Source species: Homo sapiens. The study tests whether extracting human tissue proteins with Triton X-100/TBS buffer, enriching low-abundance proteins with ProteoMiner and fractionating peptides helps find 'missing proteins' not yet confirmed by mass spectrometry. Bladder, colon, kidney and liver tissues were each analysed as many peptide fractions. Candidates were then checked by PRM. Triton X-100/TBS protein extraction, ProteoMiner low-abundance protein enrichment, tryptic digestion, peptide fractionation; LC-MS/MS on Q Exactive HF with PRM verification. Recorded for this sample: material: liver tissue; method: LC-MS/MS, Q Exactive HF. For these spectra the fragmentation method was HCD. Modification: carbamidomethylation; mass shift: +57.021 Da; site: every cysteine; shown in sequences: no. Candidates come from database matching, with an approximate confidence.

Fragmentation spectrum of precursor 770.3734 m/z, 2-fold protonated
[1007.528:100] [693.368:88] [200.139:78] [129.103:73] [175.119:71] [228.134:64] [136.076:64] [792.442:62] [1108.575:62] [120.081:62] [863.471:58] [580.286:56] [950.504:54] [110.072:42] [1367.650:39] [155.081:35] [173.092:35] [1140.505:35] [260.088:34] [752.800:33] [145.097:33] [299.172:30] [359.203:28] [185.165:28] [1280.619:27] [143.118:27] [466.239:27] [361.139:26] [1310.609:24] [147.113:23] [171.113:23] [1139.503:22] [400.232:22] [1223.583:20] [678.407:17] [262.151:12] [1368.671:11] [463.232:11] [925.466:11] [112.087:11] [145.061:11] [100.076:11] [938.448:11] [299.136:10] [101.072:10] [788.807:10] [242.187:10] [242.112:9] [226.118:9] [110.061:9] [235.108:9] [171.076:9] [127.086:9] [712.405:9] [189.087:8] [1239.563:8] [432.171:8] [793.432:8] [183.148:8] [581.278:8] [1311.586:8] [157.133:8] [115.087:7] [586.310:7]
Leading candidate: ATSGDTGSAVLNGFSR (secure)
Modified residues: none
Theoretical neutral mass: 1538.7325 Da
Mass error: -0.2 ppm
Intensity explained: 64%
Protein's organism: Homo sapiens
Assignments:
[1007.528:100](y10) [693.368:88](y6) [200.139:78](internal LN-CO) [129.103:73](unknown) [175.119:71](y1) [228.134:64](internal LN) [136.076:64](unknown) [792.442:62](y7) [1108.575:62](y11) [120.081:62](immonium F) [863.471:58](y8) [580.286:56](y5) [950.504:54](y9) [110.072:42](unknown) [1367.650:39](y14) [155.081:35](b2-H2O) [173.092:35](b2) [1140.505:35](unknown) [260.088:34](internal SGD) [752.800:33](unknown) [145.097:33](a2) [299.172:30](unknown) [359.203:28](unknown) [185.165:28](unknown) [1280.619:27](y13) [143.118:27](internal AV-CO) [466.239:27](y4) [361.139:26](unknown) [1310.609:24](unknown) [147.113:23](unknown) [171.113:23](internal AV) [1139.503:22](unknown) [400.232:22](unknown) [1223.583:20](y12) [678.407:17](unknown) [262.151:12](y2) [1368.671:11](unknown) [463.232:11](unknown) [925.466:11](unknown) [112.087:11](immonium R-NH3) [145.061:11](internal SG) [100.076:11](unknown) [938.448:11](unknown) [299.136:10](b4-H2O) [101.072:10](unknown) [788.807:10](unknown) [242.187:10](unknown) [242.112:9](b3-H2O) [226.118:9](unknown) [110.061:9](unknown) [235.108:9](internal FS) [171.076:9](internal TS-H2O) [127.086:9](unknown) [712.405:9](unknown) [189.087:8](internal TS) [1239.563:8](unknown) [432.171:8](b5) [793.432:8](unknown) [183.148:8](unknown) [581.278:8](unknown) [1311.586:8](unknown) [157.133:8](unknown) [115.087:7](unknown) [586.310:7](unknown)